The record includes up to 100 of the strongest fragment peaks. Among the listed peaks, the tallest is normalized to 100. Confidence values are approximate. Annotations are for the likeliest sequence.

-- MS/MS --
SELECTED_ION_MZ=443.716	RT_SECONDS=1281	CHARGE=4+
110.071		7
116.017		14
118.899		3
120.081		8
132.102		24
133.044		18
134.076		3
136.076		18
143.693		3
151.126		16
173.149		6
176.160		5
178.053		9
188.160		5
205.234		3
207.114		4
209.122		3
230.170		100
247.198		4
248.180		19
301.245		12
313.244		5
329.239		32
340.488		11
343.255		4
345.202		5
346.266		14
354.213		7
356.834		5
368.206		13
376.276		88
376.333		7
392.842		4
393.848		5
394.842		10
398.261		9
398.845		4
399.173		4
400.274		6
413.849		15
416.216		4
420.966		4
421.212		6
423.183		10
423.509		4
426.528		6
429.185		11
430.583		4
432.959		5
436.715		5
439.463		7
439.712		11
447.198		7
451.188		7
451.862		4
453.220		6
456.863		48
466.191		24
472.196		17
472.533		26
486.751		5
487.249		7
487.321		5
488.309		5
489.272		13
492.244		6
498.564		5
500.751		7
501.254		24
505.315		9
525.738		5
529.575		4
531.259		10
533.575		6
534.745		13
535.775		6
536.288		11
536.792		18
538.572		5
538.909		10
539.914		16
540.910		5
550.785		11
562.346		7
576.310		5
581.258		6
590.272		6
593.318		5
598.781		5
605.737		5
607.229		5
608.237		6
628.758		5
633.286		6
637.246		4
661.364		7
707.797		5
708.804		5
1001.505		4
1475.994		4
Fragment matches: no assignments
Possible peptides: not identified
Precursor neutral mass: 1770.835 Da

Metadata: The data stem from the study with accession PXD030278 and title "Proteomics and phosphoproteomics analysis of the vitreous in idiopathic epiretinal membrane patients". The sample material stems from Homo sapiens. Conditions of this sample: material: vitreous humor. The protein sample was treated with trypsin for digestion. Instrument and fragmentation method: Orbitrap Exploris 480, HCD.